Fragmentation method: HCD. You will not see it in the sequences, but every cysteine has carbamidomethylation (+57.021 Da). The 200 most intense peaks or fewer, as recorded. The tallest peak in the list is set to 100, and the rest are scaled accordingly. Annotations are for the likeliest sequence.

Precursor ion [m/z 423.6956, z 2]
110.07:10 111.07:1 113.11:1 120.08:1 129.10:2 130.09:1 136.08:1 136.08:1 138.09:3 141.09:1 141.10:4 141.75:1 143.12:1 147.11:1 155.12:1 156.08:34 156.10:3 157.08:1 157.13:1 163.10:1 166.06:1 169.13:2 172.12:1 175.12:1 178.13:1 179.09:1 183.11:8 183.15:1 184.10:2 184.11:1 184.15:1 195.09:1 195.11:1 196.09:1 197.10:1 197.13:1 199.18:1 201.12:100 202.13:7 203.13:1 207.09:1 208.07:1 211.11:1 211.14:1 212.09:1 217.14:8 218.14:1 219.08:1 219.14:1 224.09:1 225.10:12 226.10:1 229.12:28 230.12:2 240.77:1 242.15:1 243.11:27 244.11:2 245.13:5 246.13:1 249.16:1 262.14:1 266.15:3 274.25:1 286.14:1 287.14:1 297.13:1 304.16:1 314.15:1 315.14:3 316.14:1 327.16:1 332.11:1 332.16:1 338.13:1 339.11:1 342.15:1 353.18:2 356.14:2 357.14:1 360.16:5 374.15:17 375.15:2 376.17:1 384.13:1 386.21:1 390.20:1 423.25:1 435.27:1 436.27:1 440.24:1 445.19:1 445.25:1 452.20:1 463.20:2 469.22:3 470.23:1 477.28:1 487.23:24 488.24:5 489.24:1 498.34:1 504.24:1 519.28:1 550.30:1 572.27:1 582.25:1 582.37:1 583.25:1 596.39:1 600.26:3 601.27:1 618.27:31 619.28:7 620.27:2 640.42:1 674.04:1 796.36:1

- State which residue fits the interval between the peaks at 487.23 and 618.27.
  Observed 131.04, residue mass 131.04, matched to methionine (M).

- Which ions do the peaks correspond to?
  y1 = 156.08; y2 = 243.11; y3 = 374.15; y4 = 487.23; y5 = 618.27; b2 = 229.12; b3 = 360.16; y2-H2O = 225.10; y3-H2O = 356.14; y4-H2O = 469.22; y5-H2O = 600.26; b2-H2O = 211.11; b3-H2O = 342.15; a2 = 201.12; a3 = 332.16; internal LM-CO = 217.14; internal MS = 219.08; internal LM = 245.13; internal MLM = 376.17; internal MLMS = 463.20; immonium H = 110.07; immonium H M+1 = 111.07; y1 M+1 = 157.08; a2 M+1 = 202.13; a2 M+2 = 203.13; internal LM-CO M+1 = 218.14; y2-H2O M+1 = 226.10; b2 M+1 = 230.12; y2 M+1 = 244.11; internal LM M+1 = 246.13; y3-H2O M+1 = 357.14; y3 M+1 = 375.15; y4-H2O M+1 = 470.23; y4 M+1 = 488.24; y4 M+2 = 489.24; y5-H2O M+1 = 601.27; y5 M+1 = 619.28

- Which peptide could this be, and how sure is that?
  DLMLMSH, confident, 99%

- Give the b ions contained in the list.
  b2 and b3.